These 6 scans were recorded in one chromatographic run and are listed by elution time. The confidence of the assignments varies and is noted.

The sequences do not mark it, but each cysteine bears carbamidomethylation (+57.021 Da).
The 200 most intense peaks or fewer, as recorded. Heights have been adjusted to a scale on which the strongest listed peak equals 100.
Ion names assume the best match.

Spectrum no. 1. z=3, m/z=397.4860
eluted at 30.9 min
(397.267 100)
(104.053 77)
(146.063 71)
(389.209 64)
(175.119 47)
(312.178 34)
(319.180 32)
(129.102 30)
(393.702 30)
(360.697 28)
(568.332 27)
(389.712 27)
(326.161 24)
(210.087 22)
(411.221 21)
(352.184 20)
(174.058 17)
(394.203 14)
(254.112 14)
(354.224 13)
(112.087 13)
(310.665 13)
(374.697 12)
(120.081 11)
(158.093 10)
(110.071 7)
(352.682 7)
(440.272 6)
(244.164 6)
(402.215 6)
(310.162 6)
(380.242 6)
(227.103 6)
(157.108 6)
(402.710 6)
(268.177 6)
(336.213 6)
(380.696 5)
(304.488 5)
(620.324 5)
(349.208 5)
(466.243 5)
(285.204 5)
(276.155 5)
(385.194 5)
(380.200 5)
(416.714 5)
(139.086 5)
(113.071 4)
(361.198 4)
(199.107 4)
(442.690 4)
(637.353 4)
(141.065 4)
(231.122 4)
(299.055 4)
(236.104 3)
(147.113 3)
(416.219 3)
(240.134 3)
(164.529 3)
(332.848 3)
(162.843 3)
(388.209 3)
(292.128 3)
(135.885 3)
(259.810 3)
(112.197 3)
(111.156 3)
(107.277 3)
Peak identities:
104.053	M immonium
110.071	H immonium
112.087	R-NH3 immonium
146.063	a1
157.108	y1-H2O
158.093	y1-NH3
174.058	b1
175.119	y1
276.155	y4-NH3²⁺
312.178	y2
319.180	y5-H3PO4²⁺
440.272	y3
568.332	y4
637.353	y5-H3PO4
Peptide: (+42.01)-MTT(+79.97)S(+79.97)QKHR
How sure: 0.55
Other possibilities: (+42.01)-MT(+79.97)TS(+79.97)QKHR (prob. 0.40)

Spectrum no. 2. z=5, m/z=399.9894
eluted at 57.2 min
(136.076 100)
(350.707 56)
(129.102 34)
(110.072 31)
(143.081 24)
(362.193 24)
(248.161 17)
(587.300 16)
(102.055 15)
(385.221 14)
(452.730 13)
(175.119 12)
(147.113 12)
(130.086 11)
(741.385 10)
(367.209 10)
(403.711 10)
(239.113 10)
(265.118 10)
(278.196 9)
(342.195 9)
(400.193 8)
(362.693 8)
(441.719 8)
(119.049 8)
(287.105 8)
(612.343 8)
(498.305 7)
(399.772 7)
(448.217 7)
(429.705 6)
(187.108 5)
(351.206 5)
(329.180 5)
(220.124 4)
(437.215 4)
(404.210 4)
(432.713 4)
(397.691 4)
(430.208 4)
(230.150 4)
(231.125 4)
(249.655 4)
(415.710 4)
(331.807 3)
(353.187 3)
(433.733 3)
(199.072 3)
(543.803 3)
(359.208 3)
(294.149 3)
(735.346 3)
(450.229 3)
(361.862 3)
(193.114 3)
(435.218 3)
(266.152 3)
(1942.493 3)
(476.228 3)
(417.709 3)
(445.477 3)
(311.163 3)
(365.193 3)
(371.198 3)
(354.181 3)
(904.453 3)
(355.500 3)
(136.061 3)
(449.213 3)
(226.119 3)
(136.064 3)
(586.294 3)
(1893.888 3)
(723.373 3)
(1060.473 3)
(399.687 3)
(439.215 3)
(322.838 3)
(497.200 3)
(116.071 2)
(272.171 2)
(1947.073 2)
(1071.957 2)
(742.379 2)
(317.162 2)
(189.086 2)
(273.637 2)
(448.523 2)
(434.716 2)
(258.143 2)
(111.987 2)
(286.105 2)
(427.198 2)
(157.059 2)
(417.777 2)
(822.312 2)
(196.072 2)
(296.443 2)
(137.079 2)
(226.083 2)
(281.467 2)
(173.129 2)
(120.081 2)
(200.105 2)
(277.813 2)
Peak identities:
102.055	E immonium
110.072	H immonium
116.071	y2-NH3²⁺
129.102	y1-H2O
130.086	y1-NH3
136.076	Y immonium
137.079	Y immonium+i
147.113	y1
189.086	b2
193.114	y3²⁺
230.150	y2-H2O
239.113	int HT
248.161	y2
249.655	y4²⁺
258.143	int KE
331.807	b8³⁺
362.193	y6-H2O²⁺
362.693	y6-H2O²⁺+i
365.193	int NLH
367.209	y3-H2O
371.198	y6²⁺
385.221	y3
448.217	b8-H3PO4²⁺
452.730	y7²⁺
497.200	b8²⁺
498.305	y4
612.343	y5
723.373	y6-H2O
741.385	y6
904.453	y7
Peptide: TSS(+79.97)KHKEDVYENLHTK
How sure: 0.90
Other possibilities: TS(+79.97)SKHKEDVYENLHTK (prob. 0.05)

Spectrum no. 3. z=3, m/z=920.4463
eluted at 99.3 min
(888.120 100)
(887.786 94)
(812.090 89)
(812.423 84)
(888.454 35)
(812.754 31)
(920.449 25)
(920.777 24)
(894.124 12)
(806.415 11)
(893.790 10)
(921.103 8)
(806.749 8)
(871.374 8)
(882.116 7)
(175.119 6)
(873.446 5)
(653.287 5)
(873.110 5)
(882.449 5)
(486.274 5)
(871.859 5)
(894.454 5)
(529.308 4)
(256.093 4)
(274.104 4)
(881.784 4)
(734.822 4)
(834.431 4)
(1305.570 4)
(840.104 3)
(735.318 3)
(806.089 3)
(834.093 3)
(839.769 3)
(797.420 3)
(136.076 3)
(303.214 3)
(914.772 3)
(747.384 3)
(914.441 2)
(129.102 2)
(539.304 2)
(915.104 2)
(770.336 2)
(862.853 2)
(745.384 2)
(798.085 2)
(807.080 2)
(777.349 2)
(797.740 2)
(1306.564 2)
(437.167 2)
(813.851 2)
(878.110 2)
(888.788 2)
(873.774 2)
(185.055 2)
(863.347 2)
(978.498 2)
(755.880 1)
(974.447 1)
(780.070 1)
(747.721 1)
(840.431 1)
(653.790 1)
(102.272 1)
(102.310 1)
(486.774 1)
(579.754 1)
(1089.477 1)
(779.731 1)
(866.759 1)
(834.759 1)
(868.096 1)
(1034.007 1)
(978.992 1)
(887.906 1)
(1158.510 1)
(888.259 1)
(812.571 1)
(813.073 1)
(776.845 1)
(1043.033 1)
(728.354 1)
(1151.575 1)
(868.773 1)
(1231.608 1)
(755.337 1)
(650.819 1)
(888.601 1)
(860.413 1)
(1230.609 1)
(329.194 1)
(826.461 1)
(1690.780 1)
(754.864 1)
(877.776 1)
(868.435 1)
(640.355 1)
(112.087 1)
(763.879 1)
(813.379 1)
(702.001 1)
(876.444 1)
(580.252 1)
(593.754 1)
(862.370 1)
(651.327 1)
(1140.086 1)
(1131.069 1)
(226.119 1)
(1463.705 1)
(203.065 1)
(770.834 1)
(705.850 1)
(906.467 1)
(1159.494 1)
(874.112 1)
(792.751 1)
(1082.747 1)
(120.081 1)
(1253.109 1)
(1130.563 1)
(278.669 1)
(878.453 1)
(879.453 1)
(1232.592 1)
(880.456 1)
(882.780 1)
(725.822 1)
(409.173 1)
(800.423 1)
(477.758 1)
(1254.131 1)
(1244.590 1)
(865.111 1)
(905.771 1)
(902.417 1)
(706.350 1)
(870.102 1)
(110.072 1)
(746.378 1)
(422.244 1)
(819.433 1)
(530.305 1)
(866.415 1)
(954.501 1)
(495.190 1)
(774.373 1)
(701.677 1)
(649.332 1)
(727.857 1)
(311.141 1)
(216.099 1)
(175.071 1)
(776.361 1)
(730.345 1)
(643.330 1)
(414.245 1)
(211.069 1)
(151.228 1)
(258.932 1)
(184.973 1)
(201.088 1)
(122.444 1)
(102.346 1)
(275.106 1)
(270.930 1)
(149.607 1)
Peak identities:
112.087	R-NH3 immonium
175.119	y1
278.669	y4²⁺
329.194	y5²⁺
422.244	y7²⁺
477.758	y8-NH3²⁺
486.274	y8²⁺
486.774	y8²⁺+i
539.304	y4-NH3
640.355	y5-NH3
643.330	y11²⁺
747.384	y13-NH3²⁺
755.880	y13²⁺
812.090	y22³⁺
812.423	y22³⁺+i
812.754	y22³⁺+2i
826.461	y7-NH3
887.786	prec-H3PO4³⁺
888.120	prec-H3PO4³⁺+i
888.454	prec-H3PO4³⁺+2i
888.788	prec-H3PO4³⁺+3i
906.467	y16²⁺
914.441	prec-H2O³⁺
914.772	prec-H2O³⁺+i
915.104	prec-H2O³⁺+2i
920.449	prec³⁺
920.777	prec³⁺+i
921.103	prec³⁺+2i
954.501	y8-NH3
978.498	y18²⁺
978.992	y18²⁺+i
1034.007	y19-NH3²⁺
1151.575	b12-H3PO4
Peptide: SGT(+79.97)PPRQGSITSPQANEQSVTPQRR
How sure: 0.30
Other possibilities: S(+79.97)GTPPRQGSITSPQANEQSVTPQRR (prob. 0.25)

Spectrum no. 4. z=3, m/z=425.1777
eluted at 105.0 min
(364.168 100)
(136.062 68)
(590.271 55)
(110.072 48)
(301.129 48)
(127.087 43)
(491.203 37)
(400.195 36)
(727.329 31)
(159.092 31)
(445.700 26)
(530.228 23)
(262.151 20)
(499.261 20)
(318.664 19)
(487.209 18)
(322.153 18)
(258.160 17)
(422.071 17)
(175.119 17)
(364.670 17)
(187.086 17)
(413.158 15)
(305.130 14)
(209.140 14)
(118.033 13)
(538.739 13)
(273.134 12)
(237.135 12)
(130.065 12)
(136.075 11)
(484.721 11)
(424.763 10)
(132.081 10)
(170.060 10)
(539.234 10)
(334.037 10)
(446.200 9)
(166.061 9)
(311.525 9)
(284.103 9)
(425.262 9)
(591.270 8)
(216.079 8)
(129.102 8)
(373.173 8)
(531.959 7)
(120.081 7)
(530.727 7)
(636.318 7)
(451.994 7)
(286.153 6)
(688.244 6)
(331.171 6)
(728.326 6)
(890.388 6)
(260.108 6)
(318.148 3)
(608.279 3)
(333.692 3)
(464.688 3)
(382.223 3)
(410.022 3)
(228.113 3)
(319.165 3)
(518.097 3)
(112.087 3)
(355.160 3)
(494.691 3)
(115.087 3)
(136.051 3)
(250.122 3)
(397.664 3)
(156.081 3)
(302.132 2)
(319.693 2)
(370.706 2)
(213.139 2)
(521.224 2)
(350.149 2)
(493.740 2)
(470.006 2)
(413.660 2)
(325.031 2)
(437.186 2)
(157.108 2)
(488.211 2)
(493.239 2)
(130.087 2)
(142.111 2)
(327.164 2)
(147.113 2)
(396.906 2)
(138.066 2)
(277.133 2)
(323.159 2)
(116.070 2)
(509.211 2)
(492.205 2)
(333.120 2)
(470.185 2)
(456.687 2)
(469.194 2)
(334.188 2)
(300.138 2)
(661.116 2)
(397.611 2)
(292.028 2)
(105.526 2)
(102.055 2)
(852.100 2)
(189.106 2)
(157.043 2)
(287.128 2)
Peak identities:
110.072	H immonium
112.087	R-NH3 immonium
136.075	Y immonium
157.108	y1-H2O
159.092	W immonium
175.119	y1
209.140	int HV-CO
237.135	int HV
258.160	a2
260.108	int VC
262.151	y2
273.134	int YH-CO
286.153	b2
301.129	int YH
302.132	int YH+i
322.153	int WY-CO
323.159	int WY-CO+i
331.171	y3-H3PO4
350.149	int WY
364.168	y6-H3PO4²⁺
364.670	y6-H3PO4²⁺+i
400.195	int YHV
413.158	y6²⁺
413.660	y6²⁺+i
445.700	y7-H3PO4²⁺
446.200	y7-H3PO4²⁺+i
487.209	int WYH
488.211	int WYH+i
491.203	y4-H3PO4
492.205	y4-H3PO4+i
494.691	y7²⁺
538.739	y8-H3PO4²⁺
590.271	y5-H3PO4
591.270	y5-H3PO4+i
688.244	y5
727.329	y6-H3PO4
728.326	y6-H3PO4+i
890.388	y7-H3PO4
Peptide: VWYHVCS(+79.97)SR
How sure: 0.98

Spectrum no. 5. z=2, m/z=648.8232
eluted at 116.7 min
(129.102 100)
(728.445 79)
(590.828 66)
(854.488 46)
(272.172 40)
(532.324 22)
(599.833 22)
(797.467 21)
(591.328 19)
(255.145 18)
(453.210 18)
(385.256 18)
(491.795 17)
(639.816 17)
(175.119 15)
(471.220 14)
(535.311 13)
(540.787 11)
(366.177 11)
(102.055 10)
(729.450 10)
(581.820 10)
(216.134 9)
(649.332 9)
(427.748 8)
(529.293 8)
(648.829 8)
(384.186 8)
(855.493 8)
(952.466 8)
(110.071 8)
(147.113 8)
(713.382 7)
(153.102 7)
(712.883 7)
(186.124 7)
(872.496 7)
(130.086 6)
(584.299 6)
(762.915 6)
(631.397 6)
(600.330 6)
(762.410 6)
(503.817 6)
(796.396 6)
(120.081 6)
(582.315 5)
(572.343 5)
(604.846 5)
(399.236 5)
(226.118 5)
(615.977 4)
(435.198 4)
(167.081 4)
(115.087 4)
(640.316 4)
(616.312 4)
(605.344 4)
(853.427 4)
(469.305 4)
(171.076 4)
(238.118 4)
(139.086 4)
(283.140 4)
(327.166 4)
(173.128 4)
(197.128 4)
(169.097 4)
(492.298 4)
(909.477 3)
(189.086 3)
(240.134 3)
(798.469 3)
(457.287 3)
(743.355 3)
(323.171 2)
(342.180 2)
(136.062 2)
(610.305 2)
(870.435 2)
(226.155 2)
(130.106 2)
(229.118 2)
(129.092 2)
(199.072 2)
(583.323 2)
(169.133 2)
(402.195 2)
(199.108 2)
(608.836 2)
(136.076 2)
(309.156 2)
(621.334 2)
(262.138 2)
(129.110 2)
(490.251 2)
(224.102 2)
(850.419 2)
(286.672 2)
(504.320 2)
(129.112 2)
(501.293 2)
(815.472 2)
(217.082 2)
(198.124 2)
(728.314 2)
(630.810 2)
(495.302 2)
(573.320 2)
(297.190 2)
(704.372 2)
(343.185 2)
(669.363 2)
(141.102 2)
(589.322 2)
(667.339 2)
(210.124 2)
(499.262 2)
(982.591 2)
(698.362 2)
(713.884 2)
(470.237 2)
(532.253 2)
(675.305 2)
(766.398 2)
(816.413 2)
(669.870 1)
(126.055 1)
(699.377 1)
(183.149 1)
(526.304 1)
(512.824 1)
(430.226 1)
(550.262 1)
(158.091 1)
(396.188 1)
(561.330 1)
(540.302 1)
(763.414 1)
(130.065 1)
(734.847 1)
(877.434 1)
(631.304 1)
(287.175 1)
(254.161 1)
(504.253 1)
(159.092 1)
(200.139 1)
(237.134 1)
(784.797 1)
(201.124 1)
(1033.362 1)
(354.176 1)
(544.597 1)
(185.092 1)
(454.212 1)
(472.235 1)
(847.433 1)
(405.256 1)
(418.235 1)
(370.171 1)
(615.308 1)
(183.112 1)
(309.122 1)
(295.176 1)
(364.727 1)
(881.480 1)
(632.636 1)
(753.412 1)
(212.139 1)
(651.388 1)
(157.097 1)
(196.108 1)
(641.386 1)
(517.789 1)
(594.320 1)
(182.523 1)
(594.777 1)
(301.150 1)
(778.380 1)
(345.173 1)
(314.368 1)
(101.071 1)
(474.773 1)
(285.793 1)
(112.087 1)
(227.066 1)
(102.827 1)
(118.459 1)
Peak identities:
102.055	a1
112.087	R-NH3 immonium
120.081	F immonium
129.112	R immonium
158.091	y1-NH3
169.133	int PV-CO
175.119	y1
186.124	int KG
189.086	a2
197.128	int PV
198.124	int SK-H2O
199.072	b2-H2O
216.134	int SK
217.082	b2
254.161	y2-H2O
255.145	y2-NH3
272.172	y2
327.166	b3-H2O
345.173	b3
364.727	y6²⁺
384.186	b4-H2O
385.256	y3
399.236	y7-H3PO4²⁺
402.195	b4
427.748	y8-H3PO4²⁺
471.220	b5-H3PO4
491.795	y9-H3PO4²⁺
492.298	y9-H3PO4²⁺+i
532.324	y4
535.311	y10-H3PO4²⁺
540.787	y9²⁺
584.299	y10²⁺
599.833	prec-H3PO4²⁺
600.330	prec-H3PO4²⁺+i
631.397	y5
639.816	prec-H2O²⁺
640.316	prec-H2O²⁺+i
667.339	b7-H3PO4
728.445	y6
729.450	y6+i
797.467	y7-H3PO4
798.469	y7-H3PO4+i
854.488	y8-H3PO4
855.493	y8-H3PO4+i
877.434	y7-H2O
952.466	y8
982.591	y9-H3PO4
Peptide: ESKGS(+79.97)PVFLPR
How sure: 0.99

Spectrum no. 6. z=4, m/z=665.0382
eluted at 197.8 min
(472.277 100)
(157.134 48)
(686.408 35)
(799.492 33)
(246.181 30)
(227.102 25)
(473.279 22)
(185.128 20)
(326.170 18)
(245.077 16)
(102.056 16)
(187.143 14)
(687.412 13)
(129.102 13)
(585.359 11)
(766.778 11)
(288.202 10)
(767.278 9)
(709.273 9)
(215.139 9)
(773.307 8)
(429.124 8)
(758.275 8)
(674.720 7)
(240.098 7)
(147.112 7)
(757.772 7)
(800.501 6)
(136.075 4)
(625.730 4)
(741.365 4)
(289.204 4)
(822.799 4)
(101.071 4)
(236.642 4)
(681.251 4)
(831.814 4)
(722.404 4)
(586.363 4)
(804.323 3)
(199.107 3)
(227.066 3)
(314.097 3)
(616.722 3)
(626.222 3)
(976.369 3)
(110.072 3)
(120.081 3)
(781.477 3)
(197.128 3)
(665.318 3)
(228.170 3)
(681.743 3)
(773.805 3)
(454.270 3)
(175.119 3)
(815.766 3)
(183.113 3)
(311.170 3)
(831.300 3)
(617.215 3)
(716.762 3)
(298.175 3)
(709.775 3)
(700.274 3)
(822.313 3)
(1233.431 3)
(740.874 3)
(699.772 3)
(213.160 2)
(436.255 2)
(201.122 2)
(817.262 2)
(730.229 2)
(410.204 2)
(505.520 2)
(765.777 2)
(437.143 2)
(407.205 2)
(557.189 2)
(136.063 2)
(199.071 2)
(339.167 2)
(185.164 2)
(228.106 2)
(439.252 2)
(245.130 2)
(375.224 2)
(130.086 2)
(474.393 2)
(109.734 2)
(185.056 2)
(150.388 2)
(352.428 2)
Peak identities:
101.071	Q immonium
102.056	E immonium
110.072	H immonium
129.102	y1-H2O
130.086	y1-NH3
147.112	y1
157.134	a2
183.113	int LS-H2O
185.128	b2
185.164	int VL-CO
187.143	int LT-CO
197.128	int LT-H2O
199.107	int PE-CO
201.122	int LS
213.160	int VL
215.139	int LT
227.066	int ED-H2O
227.102	int PE
228.106	int PE+i
228.170	y2-H2O
236.642	y4²⁺
245.077	int ED
246.181	y2
326.170	int PEV
375.224	y3
439.252	int IPEV
454.270	b5-H3PO4
472.277	y4
473.279	y4+i
585.359	y5
586.363	y5+i
686.408	y6
687.412	y6+i
709.273	b13-H3PO4²⁺
709.775	b13-H3PO4²⁺+i
766.778	b14-H3PO4²⁺
767.278	b14-H3PO4²⁺+i
781.477	y7-H2O
799.492	y7
800.501	y7+i
815.766	b14²⁺
831.300	b15-H3PO4²⁺
976.369	b9
Peptide: ALSS(+79.97)LHGDDQDS(+79.97)EDEVLTIPEVK
How sure: 0.45
Other possibilities: ALS(+79.97)SLHGDDQDS(+79.97)EDEVLTIPEVK (prob. 0.45); ALS(+79.97)S(+79.97)LHGDDQDSEDEVLTIPEVK (prob. 0.10)

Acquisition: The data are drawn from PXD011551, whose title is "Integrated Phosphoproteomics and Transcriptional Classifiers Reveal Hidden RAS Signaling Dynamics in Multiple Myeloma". Species of origin: Homo sapiens. Conditions of this sample: health: multiple myeloma; strain: AMO-1; extract: phosphopeptide enrichment (Fe3+-IMAC). For digestion, trypsin was used. Instrument and fragmentation method: Q Exactive Plus, HCD.